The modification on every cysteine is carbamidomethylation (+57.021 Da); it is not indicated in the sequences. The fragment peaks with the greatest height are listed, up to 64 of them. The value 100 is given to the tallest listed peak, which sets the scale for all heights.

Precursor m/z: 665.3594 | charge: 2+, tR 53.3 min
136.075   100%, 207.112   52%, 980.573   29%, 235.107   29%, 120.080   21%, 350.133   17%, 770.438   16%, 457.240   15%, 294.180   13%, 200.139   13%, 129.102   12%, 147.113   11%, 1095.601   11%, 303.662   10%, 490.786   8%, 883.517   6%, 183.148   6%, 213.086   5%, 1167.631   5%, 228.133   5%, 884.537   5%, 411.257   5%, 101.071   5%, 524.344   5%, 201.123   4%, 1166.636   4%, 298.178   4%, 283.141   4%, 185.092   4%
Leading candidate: YADPLSLIYFK, probability 99%
Modified residues: none; Mass error: +2.0 ppm; Observed mass: 1328.704 Da
Fragment annotation: 136.075 immonium Y, 207.112 a2, 980.573 y8, 235.107 b2, 120.080 immonium F, 350.133 b3, 770.438 y6, 457.240 y3, 294.180 y2, 129.102 y1-H2O, 147.113 y1, 1095.601 y9, 490.786 y8 2+, 883.517 y7, 213.086 internal-DP, 1167.631 y10 M+1, 411.257 internal-PLSL, 524.344 internal-PLSLI, 201.123 internal-LS, 1166.636 y10, 185.092 internal-DP-CO

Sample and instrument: The sample is from Burkholderia sp. H5.7(2011). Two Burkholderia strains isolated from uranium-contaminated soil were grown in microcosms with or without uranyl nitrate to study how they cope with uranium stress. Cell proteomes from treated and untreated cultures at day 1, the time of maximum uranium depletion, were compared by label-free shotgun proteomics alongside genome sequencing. Experimental condition: strain: SRS-46; genome: SAMN08567954; material: cells; treatment: uranyl nitrate; dose: 1000 µM uranium; time: 1 day; medium: 4 M medium with 0.04% yeast extract. For digestion, trypsin was used. MS used: Q Exactive.